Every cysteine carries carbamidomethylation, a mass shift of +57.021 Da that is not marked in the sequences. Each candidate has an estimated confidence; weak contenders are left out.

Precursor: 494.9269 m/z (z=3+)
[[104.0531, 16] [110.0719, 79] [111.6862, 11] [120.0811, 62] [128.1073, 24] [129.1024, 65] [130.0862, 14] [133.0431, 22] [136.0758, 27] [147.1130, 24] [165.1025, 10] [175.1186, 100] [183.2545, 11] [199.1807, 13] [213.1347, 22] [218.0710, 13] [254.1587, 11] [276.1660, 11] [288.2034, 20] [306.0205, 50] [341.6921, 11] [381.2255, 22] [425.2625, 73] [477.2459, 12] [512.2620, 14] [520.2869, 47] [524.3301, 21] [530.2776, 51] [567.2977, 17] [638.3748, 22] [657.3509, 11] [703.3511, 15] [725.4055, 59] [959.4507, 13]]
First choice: ELRMPMSNVHLR, 99%
PTMs: none; Chemical formula: C62H107N21O17S2; Calculated monoisotopic mass: 1481.7595 Da; Precursor mass error: -0.4 ppm; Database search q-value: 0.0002; From protein: Aldehyde oxidase (AOX1, Q06278); Position in protein: 1062-1073; Organism: Homo sapiens; Precursor neutral mass: 1481.759 Da
Explained peaks: y1 at 175.1186, immonium H at 110.0719, y3 at 425.2625, y6 at 725.4055, b4 at 530.2776, b3-H2O at 381.2255, y5 at 638.3748, y3 2+ at 213.1347, y4 at 524.3301, y2 at 288.2034, immonium M at 104.0531, b4-H2O at 512.2620, b8 at 959.4507, y4-NH3 2+ at 254.1587

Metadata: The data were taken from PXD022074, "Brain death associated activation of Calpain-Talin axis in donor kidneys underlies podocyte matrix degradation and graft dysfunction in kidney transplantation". Taxon: Homo sapiens. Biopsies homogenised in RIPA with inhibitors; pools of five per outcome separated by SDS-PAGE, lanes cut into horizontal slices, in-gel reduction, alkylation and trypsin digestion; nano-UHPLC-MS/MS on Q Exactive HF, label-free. The sample: run type: fraction series; material: kidney cortex biopsy, pooled; fraction: gel slice 06. The digest was prepared with trypsin. The instrument in this experiment was Q Exactive HF.